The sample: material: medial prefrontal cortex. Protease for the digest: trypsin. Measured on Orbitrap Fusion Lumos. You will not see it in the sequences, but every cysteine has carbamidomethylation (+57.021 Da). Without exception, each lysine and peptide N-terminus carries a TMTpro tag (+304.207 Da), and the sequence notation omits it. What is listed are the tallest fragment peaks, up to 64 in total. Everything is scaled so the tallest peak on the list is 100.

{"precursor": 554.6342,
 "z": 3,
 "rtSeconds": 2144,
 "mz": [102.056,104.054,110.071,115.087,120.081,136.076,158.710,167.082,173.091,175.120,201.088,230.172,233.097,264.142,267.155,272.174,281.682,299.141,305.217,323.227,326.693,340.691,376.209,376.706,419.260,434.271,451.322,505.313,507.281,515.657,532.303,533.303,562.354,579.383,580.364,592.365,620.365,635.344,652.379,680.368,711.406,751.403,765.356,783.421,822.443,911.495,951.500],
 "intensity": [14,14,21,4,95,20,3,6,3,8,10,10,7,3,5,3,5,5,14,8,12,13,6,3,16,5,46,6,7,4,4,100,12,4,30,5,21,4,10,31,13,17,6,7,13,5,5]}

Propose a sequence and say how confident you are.
NNFAAEMEK (prob. 99%)

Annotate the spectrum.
[(102.056, "Imm-E"), (104.054, "Imm-M"), (120.081, "Imm-F"), (173.091, "AE-28 internal"), (201.088, "AE internal"), (281.682, "y2-18^2"), (305.217, "cleaved tag"), (419.260, "b1"), (451.322, "y1"), (505.313, "a2"), (533.303, "b2"), (562.354, "y2-18"), (580.364, "y2"), (652.379, "a3"), (680.368, "b3"), (711.406, "y3"), (751.403, "b4"), (822.443, "b5"), (911.495, "y5"), (951.500, "b6")]

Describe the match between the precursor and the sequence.
The expected m/z is 554.6319, making the error +4.1 ppm.

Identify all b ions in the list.
b1, b2, b3, b4, b5 and b6.

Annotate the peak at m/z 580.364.
The m/z 580.364 peak is y2, meaning the last 2 residues (EK), charge 1+.